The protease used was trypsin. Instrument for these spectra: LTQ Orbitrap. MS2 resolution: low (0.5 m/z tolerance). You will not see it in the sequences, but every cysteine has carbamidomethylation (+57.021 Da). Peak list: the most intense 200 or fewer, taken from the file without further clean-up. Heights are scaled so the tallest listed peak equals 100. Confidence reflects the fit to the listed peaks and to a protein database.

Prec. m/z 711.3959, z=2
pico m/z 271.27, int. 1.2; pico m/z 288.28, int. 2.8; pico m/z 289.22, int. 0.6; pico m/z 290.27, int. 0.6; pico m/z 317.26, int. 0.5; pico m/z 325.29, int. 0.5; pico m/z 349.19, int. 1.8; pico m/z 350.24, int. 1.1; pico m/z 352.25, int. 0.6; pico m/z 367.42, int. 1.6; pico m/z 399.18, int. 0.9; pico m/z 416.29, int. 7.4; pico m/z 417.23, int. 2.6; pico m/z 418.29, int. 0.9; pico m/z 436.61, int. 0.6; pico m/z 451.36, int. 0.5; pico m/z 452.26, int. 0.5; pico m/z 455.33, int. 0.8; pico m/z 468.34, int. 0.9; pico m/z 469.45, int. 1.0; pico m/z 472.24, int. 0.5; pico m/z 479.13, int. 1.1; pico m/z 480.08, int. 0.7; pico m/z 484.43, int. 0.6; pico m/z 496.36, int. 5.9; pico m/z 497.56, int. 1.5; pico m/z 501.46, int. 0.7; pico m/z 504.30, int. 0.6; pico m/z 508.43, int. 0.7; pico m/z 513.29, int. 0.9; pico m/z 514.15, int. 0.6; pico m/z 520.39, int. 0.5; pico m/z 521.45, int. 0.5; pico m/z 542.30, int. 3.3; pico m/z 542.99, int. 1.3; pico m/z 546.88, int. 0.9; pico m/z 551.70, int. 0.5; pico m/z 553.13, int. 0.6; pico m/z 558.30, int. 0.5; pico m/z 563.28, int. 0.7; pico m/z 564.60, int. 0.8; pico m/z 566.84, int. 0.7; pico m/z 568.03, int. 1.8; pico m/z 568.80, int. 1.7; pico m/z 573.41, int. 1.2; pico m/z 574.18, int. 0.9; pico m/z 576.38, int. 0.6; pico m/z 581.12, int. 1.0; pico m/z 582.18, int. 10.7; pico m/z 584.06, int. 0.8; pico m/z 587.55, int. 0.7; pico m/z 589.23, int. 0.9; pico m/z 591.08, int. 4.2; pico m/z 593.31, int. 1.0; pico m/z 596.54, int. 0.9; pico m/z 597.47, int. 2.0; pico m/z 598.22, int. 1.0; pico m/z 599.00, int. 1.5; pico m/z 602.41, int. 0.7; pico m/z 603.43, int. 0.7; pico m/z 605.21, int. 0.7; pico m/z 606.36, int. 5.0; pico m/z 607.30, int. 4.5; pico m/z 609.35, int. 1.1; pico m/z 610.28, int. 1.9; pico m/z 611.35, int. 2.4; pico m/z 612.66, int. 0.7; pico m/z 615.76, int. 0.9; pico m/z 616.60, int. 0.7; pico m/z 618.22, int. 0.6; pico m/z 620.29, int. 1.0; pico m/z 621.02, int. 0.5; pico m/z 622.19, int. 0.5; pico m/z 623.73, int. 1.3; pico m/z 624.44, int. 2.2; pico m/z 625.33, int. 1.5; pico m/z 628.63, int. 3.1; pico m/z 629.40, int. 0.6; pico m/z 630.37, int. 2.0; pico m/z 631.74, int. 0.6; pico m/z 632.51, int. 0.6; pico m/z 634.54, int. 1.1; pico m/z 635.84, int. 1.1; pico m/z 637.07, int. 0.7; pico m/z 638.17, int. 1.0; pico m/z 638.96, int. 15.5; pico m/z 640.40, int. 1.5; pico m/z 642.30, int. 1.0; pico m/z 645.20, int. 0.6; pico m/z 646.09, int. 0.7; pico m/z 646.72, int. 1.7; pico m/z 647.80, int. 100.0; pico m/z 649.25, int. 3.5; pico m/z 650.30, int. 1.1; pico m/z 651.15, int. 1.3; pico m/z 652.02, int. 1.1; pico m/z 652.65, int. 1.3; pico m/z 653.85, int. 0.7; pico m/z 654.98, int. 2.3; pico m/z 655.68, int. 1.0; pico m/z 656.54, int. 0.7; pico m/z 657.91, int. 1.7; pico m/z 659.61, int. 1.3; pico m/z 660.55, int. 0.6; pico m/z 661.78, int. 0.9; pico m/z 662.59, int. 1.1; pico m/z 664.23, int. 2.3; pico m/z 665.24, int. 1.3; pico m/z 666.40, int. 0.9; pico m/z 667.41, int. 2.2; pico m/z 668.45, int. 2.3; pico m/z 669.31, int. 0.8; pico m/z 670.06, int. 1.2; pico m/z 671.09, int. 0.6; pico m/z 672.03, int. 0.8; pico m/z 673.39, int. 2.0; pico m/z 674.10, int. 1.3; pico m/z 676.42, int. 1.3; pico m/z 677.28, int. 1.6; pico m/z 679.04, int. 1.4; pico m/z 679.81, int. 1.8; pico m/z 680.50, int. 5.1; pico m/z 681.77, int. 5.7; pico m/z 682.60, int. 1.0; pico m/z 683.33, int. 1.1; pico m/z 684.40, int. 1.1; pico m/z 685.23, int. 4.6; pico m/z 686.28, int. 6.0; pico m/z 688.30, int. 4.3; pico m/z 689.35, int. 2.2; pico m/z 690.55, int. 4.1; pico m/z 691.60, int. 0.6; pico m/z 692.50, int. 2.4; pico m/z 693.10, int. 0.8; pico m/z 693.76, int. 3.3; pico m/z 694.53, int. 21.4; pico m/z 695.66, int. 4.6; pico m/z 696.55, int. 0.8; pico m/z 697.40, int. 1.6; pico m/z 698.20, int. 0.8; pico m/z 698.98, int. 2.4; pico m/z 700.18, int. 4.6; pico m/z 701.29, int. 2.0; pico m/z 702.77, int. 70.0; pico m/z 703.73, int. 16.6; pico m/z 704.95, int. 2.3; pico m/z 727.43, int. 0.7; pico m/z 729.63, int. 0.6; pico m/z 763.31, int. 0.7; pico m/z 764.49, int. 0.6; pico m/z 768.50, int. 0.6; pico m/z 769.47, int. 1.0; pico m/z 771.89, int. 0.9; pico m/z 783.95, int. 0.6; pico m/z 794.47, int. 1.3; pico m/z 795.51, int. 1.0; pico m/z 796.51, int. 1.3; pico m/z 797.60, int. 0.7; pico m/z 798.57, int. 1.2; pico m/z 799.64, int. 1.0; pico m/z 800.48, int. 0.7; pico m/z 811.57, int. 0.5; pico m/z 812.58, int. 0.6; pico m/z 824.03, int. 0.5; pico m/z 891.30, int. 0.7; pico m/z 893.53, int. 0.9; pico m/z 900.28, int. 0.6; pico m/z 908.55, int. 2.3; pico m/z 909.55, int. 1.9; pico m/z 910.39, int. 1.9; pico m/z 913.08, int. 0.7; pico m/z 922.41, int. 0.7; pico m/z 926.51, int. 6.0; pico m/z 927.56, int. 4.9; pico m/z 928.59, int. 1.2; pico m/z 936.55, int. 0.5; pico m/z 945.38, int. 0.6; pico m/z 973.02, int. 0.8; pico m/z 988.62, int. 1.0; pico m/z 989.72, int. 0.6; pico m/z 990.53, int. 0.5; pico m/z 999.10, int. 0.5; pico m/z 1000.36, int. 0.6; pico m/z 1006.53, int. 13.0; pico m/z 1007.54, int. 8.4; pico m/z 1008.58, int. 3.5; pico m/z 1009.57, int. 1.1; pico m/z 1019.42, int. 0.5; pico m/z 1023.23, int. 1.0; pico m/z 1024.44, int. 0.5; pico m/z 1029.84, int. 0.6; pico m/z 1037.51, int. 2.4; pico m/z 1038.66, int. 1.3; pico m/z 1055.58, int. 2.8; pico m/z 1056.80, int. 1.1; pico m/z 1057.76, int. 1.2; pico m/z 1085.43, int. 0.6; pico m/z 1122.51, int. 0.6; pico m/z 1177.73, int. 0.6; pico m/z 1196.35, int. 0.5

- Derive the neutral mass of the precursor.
  1420.777 Da = 2 × (m/z − 1.00728).

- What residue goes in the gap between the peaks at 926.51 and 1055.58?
  With a residue mass of 129.04, glutamate (E) matches the gap of 129.07.

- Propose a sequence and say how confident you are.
  LPREPSNPDRLK - very high, 99%

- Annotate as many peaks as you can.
  416.29 y3; 926.51 y8; 1055.58 y9; 606.36 y10(2+); 654.98 y11(2+); 496.36 b4; 680.50 b6; 1006.53 b9; 582.18 b10(2+); 611.35 y5-17; 908.55 y8-18; 1037.51 y9-18; 702.77 precursor-18(2+); 417.23 y3 isotope; 1007.54 b9 isotope; 1038.66 y9-18 isotope

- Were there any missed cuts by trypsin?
  The peptide has 2, after R3 and R10.